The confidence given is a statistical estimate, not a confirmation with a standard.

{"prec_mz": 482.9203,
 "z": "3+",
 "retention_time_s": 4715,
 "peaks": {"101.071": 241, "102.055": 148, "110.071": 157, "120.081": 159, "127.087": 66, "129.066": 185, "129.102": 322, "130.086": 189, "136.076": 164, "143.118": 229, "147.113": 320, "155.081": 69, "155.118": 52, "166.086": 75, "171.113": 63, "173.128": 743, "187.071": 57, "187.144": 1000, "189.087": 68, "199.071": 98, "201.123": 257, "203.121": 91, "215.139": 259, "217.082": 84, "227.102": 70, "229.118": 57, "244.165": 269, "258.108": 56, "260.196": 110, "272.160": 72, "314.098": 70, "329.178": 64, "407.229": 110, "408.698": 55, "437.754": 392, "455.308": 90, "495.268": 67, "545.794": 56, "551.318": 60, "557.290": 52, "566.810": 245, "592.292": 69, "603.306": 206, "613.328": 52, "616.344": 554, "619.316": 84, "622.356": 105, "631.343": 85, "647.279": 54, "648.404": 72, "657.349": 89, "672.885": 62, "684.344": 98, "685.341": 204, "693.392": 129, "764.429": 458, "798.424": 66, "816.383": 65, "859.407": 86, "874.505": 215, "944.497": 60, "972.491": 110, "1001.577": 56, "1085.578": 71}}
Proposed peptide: AGIDTDPELKYPK - high
Mods: none
Mass error: -0.8 ppm
Backbone bonds with an ion: 9 of 12
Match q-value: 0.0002
Observed mass: 1445.739 Da
Specificity: one end was not made by the enzyme
Order not shown by the fragments: A1-G2, P7-E8, L9-K10
Fragment matches: 147.113 (y1), 244.165 (y2), 407.229 (y3), 648.404 (y5), 874.505 (y7), 437.754 (y7²⁺), 495.268 (y8²⁺), 545.794 (y9²⁺), 603.306 (y10²⁺), 129.066 (b2), 129.102 (y1-H2O), 130.086 (y1-NH3), 101.071 (a2), 631.343 (PELKY internal), 102.055 (imm(E)), 136.076 (imm(Y))

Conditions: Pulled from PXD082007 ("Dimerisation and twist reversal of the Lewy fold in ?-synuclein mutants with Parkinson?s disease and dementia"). organism=Homo sapiens. Sample conditions: material: brain; extract: sarkosyl-insoluble fraction; method: label-free LC-MS/MS, Q Exactive Plus. The proteins were cleaved with trypsin. The data were collected using HCD fragmentation.